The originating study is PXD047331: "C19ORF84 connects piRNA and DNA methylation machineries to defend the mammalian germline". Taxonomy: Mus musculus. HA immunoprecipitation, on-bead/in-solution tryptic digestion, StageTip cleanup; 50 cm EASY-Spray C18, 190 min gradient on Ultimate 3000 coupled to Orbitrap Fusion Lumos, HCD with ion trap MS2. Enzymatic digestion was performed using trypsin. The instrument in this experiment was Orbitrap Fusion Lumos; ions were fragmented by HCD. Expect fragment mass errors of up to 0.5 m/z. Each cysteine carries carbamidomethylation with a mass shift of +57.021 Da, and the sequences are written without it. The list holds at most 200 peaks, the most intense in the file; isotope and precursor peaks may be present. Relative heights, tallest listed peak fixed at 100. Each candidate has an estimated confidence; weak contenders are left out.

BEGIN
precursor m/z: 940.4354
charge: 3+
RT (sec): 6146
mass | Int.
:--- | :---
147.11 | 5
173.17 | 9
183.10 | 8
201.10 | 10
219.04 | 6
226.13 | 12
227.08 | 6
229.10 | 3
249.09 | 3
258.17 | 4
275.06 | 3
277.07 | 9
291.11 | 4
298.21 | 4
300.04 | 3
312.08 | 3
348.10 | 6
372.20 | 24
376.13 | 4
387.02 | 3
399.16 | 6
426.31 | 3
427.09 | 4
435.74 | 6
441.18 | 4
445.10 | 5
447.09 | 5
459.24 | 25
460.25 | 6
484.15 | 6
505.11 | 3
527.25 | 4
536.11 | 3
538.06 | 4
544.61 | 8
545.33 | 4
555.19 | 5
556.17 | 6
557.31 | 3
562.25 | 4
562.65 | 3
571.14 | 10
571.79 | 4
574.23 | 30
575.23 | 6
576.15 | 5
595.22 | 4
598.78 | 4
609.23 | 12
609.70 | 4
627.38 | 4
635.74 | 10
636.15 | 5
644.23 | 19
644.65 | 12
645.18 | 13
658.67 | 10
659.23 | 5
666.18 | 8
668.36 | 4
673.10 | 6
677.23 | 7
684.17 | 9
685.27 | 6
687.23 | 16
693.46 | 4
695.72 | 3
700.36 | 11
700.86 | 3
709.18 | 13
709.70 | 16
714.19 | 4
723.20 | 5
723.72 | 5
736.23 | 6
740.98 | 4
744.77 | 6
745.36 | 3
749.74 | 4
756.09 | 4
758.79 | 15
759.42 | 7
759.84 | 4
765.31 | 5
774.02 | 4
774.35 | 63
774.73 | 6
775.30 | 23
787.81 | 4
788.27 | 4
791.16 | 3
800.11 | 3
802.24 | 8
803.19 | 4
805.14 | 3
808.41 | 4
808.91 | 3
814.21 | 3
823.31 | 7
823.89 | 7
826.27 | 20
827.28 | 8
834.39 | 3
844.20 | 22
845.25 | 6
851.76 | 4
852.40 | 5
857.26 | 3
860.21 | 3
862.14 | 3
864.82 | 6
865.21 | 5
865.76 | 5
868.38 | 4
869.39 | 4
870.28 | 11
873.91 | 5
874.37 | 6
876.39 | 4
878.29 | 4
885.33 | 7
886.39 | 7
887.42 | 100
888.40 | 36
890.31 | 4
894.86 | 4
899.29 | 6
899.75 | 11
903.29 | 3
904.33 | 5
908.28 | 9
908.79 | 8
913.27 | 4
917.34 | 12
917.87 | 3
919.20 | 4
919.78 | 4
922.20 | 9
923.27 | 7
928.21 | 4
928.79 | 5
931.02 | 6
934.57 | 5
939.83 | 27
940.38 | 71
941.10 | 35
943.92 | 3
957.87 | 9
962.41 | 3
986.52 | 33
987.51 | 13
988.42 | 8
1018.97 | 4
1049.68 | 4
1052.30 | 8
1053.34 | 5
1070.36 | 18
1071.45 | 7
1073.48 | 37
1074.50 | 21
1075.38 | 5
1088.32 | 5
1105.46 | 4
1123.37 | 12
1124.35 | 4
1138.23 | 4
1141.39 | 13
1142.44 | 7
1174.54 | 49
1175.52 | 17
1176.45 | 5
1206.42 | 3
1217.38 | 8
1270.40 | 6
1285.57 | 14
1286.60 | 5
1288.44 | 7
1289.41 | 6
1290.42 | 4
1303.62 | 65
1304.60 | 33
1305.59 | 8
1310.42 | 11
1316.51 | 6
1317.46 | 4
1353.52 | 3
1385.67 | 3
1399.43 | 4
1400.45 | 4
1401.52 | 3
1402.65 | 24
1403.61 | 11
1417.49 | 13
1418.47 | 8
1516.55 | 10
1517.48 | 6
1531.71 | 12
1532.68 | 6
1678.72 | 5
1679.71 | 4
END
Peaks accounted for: 887.42 (y(8)), 1303.62 (y(12)), 774.35 (y(7)), 1174.54 (y(11)), 1073.48 (y(10)), 888.40 (y(8) isotope), 986.52 (y(9)), 1304.60 (y(12) isotope), 574.23 (y(5)), 459.24 (y(4)), 1402.65 (y(13)), 372.20 (y(3)), 844.20 (b(7)), 1074.50 (y(10) isotope), 826.27 (b(7)-H2O), 1070.36 (b(9)), 1175.52 (y(11) isotope), 687.23 (y(6)), 709.70 (b(12)^2+), 758.79 (b(13)^2+), 1285.57 (y(12)-H2O), 1141.39 (b(10)), 1417.49 (b(12)), 987.51 (y(9) isotope), 1123.37 (b(10)-H2O or b(20)^2+), 917.34 (b(16)^2+), 644.65 (b(11)^2+), 1531.71 (y(14)), 700.36 (b(12)-H2O^2+), 1403.61 (y(13) isotope), 1310.42 (y(23)^2+), 571.14 (b(10)^2+), 1516.55 (b(13)), 201.10 (b(2)), 908.28 (b(16)-H2O^2+), 957.87 (b(17)-H2O^2+), 684.17 (b(6)), 1052.30 (b(9)-H2O), 1418.47 (b(12) isotope), 1071.45 (b(9) isotope), 1288.44 (b(11)), 1142.44 (b(10) isotope), 575.23 (y(5) isotope), 1289.41 (b(11) isotope), 1532.68 (y(14) isotope), 845.25 (b(7) isotope), 1517.48 (b(13) isotope), 460.25 (y(4) isotope), 556.17 (y(5)-H2O), 1270.40 (b(11)-H2O), 147.11 (y(1)), 555.19 (b(5)), 1678.72 (y(15)), 441.18 (y(4)-H2O), 869.39 (y(8)-H2O), 1679.71 (y(15) isotope), 275.06 (y(2))
Match: EAPKEECPEAM[+15.9949]EVETSVISIDSPQK (very high, 99%)
Intensity explained: 52%
Neutral mass: 2818.284 Da
Residues whose order the peaks leave open: E1-A2, P3-E5, P8-E9